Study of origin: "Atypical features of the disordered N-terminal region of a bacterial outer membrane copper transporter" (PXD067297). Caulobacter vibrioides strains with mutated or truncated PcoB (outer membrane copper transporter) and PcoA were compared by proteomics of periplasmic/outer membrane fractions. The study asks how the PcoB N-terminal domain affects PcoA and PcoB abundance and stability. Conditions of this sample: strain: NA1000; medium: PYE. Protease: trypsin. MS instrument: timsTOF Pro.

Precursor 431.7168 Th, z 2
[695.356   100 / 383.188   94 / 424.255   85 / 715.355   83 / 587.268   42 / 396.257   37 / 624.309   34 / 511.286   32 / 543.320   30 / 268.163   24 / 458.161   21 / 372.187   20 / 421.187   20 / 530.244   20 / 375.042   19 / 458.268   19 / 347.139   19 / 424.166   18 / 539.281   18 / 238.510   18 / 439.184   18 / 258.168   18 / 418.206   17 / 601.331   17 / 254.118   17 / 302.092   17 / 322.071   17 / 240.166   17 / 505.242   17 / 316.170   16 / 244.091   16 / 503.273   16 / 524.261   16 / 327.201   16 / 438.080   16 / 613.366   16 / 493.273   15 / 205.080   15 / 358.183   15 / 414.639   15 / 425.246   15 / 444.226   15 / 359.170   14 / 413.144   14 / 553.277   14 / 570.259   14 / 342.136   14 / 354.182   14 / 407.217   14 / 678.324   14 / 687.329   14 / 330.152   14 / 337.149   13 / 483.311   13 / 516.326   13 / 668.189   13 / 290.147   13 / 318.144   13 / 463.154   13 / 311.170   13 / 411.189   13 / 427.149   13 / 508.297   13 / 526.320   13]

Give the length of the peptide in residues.
Length: 8 residues.

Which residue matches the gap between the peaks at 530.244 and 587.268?
Subtraction gives 57.024, which matches the residue mass of glycine (G) (57.021).

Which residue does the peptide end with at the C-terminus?
Glutamate, i.e. E.

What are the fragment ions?
  205.080 y2
  530.244 y5
  587.268 y6
  715.355 y7
  358.183 y7 2+
  543.320 b5
  302.092 y3-H2O
  316.170 b3-NH3

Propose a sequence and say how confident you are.
FKGPLDGE (confidence 98%)

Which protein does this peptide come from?
Glutamate--tRNA ligase (gltX, Q9A721), residues 145 to 152.

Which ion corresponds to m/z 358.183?
Identity of m/z 358.183: y7 2+ - the last 7 residues (KGPLDGE), charge 2+.